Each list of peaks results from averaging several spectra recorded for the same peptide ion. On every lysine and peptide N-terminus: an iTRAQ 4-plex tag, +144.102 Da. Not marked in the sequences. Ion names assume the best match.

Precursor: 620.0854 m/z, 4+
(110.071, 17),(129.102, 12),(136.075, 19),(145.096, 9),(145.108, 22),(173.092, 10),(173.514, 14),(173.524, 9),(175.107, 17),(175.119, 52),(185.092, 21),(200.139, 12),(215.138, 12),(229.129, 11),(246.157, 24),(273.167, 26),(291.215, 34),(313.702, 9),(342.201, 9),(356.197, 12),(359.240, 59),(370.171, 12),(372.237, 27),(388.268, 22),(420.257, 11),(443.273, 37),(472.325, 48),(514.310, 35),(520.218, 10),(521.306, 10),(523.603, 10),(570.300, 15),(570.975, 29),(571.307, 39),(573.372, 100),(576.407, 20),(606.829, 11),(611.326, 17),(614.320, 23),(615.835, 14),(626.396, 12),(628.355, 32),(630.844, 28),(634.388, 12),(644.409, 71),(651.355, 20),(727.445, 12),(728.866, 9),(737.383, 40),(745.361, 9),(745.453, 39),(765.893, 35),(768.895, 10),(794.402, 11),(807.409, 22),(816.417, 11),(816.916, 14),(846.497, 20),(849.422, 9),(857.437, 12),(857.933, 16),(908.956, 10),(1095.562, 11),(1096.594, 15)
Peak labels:
145.10 → internal TA-28
145.11 → intact tag
173.09 → internal TA
175.12 → y(1)
215.14 → internal TI
229.13 → y(2)-17
246.16 → y(2)
273.17 → b(1)
313.70 → y(6)-18(2+)
356.20 → internal VAAN
359.24 → y(3)
372.24 → b(2)
443.27 → b(3)
472.33 → y(4)
514.31 → b(4)
573.37 → y(5)
606.83 → b(9)-18(2+)
611.33 → b(5)-17
615.84 → b(9)(2+)
626.40 → y(6)-18
628.36 → b(5)
644.41 → y(6)
651.36 → b(10)(2+)
727.45 → y(7)-18
728.87 → b(12)-17(2+)
737.38 → b(12)(2+)
745.45 → y(7)
765.89 → b(13)(2+)
807.41 → b(14)-18(2+)
816.42 → b(14)(2+)
816.92 → b(14)(2+) isotope
846.50 → y(8)
857.93 → b(15)-18(2+)
908.96 → b(16)-17(2+)
Top candidate: QVAANTNDKAGDGTTTATILAR
Confidence: 0.99
Calculated mass: 2476.3125 Da
Matched intensity: 65%
Bonds covered: 17 of 21
Order not shown by the fragments: T6-K9, G11-D12

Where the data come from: The sample derives from Plasmodium falciparum. Dissociation method: HCD.